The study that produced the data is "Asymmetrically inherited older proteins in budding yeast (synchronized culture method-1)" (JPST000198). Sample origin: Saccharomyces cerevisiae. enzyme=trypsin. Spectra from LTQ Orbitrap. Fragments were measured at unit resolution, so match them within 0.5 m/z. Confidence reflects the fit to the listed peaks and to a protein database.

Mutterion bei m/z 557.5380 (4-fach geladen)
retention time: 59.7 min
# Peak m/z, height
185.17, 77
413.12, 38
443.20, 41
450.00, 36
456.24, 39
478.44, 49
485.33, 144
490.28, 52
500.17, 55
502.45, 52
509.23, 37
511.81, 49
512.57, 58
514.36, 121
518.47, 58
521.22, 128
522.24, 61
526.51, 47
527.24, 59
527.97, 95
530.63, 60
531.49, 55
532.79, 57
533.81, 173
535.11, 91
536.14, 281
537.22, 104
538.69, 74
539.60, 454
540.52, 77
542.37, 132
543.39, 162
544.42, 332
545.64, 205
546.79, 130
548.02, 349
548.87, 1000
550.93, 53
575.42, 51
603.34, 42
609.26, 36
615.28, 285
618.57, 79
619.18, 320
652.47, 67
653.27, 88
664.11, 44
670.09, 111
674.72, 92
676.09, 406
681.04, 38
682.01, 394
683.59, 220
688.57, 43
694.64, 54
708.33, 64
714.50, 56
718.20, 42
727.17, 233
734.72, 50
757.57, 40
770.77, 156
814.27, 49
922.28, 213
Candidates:
#1 SPSIDTSSSESNSLHHVVPIK(+6) | 0.99
Chemical formula: C88[13C]6H153N27O35; Theoretical neutral mass: 2226.1224 Da; Backbone bonds with an ion: 8 of 20; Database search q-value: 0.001; Precursor neutral mass: 2226.123 Da; Order not fixed by the main ion series: S1-P2, S3-I4, T6-S7, N12-K21
Peak labels: 575.42 -> y10 2+ | 619.18 -> y11 2+ | 683.59 -> y12 2+ | 727.17 -> y13 2+ | 485.33 -> y13 3+ | 770.77 -> y14 2+ | 922.28 -> y17 2+ | 615.28 -> y17 3+ | 682.01 -> y19 3+ | 185.17 -> b2 | 500.17 -> b5 | 539.60 -> b11 2+ | 544.42 -> y5-NH3 | 543.39 -> y5-H2O or y15 3+